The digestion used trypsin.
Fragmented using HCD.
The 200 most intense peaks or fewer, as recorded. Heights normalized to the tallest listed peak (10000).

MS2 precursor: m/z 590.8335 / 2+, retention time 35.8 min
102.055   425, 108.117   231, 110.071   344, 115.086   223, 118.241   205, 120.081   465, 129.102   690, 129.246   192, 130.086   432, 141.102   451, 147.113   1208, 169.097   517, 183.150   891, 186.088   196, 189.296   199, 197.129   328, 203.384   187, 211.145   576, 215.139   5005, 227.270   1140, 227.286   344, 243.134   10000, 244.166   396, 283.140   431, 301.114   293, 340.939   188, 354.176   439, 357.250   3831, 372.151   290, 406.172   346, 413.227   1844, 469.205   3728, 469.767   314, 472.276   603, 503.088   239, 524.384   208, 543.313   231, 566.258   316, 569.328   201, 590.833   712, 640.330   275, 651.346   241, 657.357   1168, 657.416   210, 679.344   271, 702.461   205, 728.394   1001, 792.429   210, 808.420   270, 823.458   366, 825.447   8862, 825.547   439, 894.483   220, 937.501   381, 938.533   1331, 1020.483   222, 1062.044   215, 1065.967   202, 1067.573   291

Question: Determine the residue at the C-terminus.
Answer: That is lysine (K).

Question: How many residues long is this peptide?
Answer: 11 amino acid residues.

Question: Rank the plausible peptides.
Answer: IEIPANADPIK
Certainty: very high, 99%
Alternative assignments: none close

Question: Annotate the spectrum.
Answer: b2 = 243.134; y8 = 825.447; a2 = 215.139; y3 = 357.250; PANAD internal = 469.205; y8^2+ = 413.227; y9 = 938.533; y1 = 147.113; y6 = 657.357; y7 = 728.394; IP-28 internal = 183.150; p^2+ = 590.833; y1-18 = 129.102; y4 = 472.276; IP internal = 211.145; PA internal = 169.097; PA-28 internal = 141.102; PANA internal = 354.176; y1-17 = 130.086; PAN internal = 283.140; imm(E) = 102.055; PANADP internal = 566.258; y9^2+ = 469.767; NAD internal = 301.114; y10 = 1067.573; ANAD internal = 372.151; y6-17 = 640.330; y8-17 = 808.420; y5 = 543.313; AN internal = 186.088

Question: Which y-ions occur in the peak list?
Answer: y1, y3, y4, y5, y6, y7, y8, y9 and y10.

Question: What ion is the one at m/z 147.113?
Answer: m/z 147.113 = y1; the last residue (K), charge 1+.

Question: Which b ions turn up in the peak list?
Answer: b2.